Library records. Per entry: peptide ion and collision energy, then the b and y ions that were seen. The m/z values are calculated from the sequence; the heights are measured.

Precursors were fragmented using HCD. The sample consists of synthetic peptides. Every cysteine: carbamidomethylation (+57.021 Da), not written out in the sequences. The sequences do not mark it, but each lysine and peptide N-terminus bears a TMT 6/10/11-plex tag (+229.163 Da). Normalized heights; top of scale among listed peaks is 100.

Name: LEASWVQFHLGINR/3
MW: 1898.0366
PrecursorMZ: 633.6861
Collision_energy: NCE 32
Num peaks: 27
175.119 29 y1
289.162 7 y2
343.254 9 b1
355.209 36 y6++
402.246 22 y3
428.743 24 y7++
459.267 87 y4
472.297 8 b2
492.772 12 y8++
542.307 14 y9++
543.334 12 b3
572.352 92 y5
630.366 68 b4
635.346 4 y10++
664.353 36 b9++
709.410 82 y6
720.896 16 b10++
749.406 12 b11++
805.948 7 b12++
816.445 100 b5
856.479 68 y7
862.970 9 b13++
915.514 58 b6
984.537 59 y8
1043.572 46 b7
1083.606 12 y9
1190.641 33 b8

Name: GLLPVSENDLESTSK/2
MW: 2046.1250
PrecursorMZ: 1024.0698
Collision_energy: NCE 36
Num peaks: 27
287.192 18 b1
376.276 14 y1
400.276 90 b2
463.308 18 y2
513.360 100 b3
564.355 13 y3
610.413 7 b4
651.387 30 y4
709.481 15 b5
767.894 3 y12++
780.430 14 y5
796.513 6 b6
893.514 25 y6
925.556 6 b7
1008.541 5 y7
1039.599 3 b8
1122.584 12 y8
1154.625 17 b9
1251.627 6 y9
1267.710 4 b10
1338.659 21 y10
1396.752 7 b11
1437.727 4 y11
1483.784 1 b12
1534.780 54 y12
1647.864 6 y13
1760.948 2 y14

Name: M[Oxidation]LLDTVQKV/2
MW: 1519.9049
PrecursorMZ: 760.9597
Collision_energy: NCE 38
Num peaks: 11
377.206 51 b1
475.344 59 y2
490.290 22 b2
603.403 78 y3
702.471 38 y4
718.401 23 b4
803.519 100 y5
819.448 12 b5
918.546 59 y6
1031.630 38 y7
1144.714 38 y8

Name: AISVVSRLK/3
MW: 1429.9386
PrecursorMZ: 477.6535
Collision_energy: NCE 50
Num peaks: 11
301.207 66 b1
376.276 60 y1
414.291 52 b2
489.360 31 y2
501.323 100 b3
600.392 25 b4
699.460 6 b5
732.493 2 y4
786.492 2 b6
831.561 3 y5
1017.662 3 y7

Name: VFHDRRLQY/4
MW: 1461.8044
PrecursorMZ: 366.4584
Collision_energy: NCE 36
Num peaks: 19
182.081 11 y1
307.187 3 b3++
329.239 100 b1
329.842 1 y7+++
347.537 10 b6+++
364.700 4 b4++
368.217 11 y5++
385.231 3 b7+++
425.730 10 y6++
427.917 2 b8+++
442.751 6 b5++
476.307 42 b2
494.260 15 y7++
520.801 2 b6++
567.794 4 y8++
577.343 2 b7++
579.325 3 y4
613.366 3 b3
728.393 8 b4

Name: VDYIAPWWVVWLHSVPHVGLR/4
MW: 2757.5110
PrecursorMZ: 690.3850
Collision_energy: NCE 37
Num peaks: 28
175.119 9 y1
291.180 3 y5++
329.239 8 b1
339.706 4 y6++
345.224 8 y3
444.266 70 b2
501.286 13 y9++
557.828 4 y10++
581.352 5 y5
607.329 100 b3
624.346 2 y15+++
650.867 3 y11++
678.405 66 y6
700.401 5 y12++
720.413 67 b4
749.936 3 y13++
777.473 16 y7
791.450 75 b5
842.975 3 y14++
864.505 46 y8
888.503 3 b6
984.541 5 y16++
1001.564 44 y9
1074.582 12 b7
1114.648 18 y10
1300.727 15 y11
1399.796 7 y12
1498.864 2 y13

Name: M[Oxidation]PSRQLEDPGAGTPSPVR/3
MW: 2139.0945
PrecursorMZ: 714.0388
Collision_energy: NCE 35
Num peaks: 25
175.119 13 y1
278.166 1 y5++
359.199 2 b4++
371.240 3 y3
377.206 4 b1
458.272 1 y4
469.756 3 y10++
544.292 2 b7++
555.325 11 y5
561.290 2 b3
601.805 30 b8++
656.373 2 y6
678.843 1 b10++
713.394 8 y7
742.872 2 b12++
784.431 4 y8
790.413 2 y15++
793.396 2 b13++
841.453 6 y9
882.455 11 y17++
885.438 1 b15++
938.505 100 y10
983.499 4 b17++
1053.532 4 y11
1182.575 1 y12

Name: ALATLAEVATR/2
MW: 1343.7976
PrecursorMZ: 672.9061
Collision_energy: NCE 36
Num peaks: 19
175.119 70 y1
276.167 9 y2
301.207 100 b1
347.204 9 y3
414.291 54 b2
446.272 57 y4
485.328 28 b3
575.315 4 y5
586.376 24 b4
646.352 10 y6
699.460 21 b5
759.436 7 y7
770.497 17 b6
860.484 13 y8
899.540 31 b7
931.521 18 y9
998.608 7 b8
1044.605 15 y10
1069.646 4 b9

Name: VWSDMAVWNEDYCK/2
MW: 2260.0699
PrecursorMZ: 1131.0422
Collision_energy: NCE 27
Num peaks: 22
329.239 86 b1
376.276 25 y1
515.318 32 b2
536.306 19 y2
602.350 12 b3
699.370 100 y3
717.377 97 b4
814.397 31 y4
848.417 29 b5
919.455 51 b6
943.439 15 y5
966.927 8 y13++
1018.523 83 b7
1057.482 35 y6
1204.602 20 b8
1243.562 64 y7
1318.645 8 b9
1342.630 20 y8
1413.667 15 y9
1544.708 27 y10
1562.715 17 b11
1746.766 8 y12

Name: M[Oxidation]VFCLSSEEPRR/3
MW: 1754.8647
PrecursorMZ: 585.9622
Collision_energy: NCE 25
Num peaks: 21
175.119 21 y1
214.640 100 y3++
279.161 40 y4++
343.683 2 y5++
377.206 3 b1
387.199 5 y6++
428.273 9 y3
430.715 5 y7++
476.274 4 b2
487.257 4 y8++
557.315 3 y4
623.342 10 b3
640.806 3 y10++
686.358 3 y5
690.340 7 y11++
773.390 6 y6
783.373 13 b4
791.384 20 b11++
896.457 7 b5
1199.564 8 b8
1328.606 15 b9

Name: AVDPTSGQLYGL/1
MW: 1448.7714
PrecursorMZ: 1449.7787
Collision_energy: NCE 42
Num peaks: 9
301.207 72 b1
352.187 1 y3
400.276 30 b2
515.303 100 b3
612.355 3 b4
713.403 4 b5
800.435 3 b6
857.457 4 b7
985.515 4 b8